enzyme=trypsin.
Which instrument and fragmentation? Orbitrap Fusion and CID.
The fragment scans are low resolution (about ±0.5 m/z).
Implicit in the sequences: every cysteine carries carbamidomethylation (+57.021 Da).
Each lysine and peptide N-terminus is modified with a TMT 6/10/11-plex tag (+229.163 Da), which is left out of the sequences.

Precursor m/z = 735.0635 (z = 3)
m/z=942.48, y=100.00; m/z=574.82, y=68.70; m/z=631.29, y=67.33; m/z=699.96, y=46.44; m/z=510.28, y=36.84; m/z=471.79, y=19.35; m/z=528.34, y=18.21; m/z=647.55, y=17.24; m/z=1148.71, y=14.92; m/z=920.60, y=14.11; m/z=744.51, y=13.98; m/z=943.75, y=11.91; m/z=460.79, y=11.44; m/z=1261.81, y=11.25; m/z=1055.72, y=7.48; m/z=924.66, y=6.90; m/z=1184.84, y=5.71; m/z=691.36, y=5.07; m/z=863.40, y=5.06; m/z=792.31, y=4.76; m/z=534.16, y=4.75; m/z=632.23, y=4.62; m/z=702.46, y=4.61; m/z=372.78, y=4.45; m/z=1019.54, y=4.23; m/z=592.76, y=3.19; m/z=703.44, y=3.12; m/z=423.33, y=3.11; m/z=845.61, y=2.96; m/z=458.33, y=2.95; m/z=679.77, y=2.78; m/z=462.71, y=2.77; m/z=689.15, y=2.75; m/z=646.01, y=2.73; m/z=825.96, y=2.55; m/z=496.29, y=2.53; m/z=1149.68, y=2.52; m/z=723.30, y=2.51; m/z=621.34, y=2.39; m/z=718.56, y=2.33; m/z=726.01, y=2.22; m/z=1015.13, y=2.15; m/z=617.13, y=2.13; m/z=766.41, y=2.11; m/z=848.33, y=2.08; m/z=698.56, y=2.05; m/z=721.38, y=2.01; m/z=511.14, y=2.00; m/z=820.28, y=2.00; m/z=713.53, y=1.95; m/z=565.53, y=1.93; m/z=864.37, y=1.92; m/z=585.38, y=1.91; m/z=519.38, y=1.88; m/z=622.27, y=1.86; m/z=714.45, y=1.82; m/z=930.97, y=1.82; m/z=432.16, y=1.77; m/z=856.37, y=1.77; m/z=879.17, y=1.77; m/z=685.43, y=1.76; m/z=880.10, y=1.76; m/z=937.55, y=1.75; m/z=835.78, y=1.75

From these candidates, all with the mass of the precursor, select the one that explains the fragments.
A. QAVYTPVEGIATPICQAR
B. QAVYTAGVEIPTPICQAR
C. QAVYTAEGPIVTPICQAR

It is B, QAVYTAGVEIPTPICQAR.

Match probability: 99%
Interpreted peaks:
y4: 534.16
y5: 647.55
y6: 744.51
y6²⁺: 372.78
y8: 942.48
y8²⁺: 471.79
y9: 1055.72
y10: 1184.84
y10²⁺: 592.76
b4: 691.36
b5: 792.31
b6: 863.40
b7: 920.60
b7²⁺: 460.79
b8: 1019.54
b9: 1148.71
b9²⁺: 574.82
b10: 1261.81
b10²⁺: 631.29
b17²⁺: 1015.13
b3-H2O or b8²⁺: 510.28
b3 or y9²⁺: 528.34
b6 iso1: 864.37
b9 iso1: 1149.68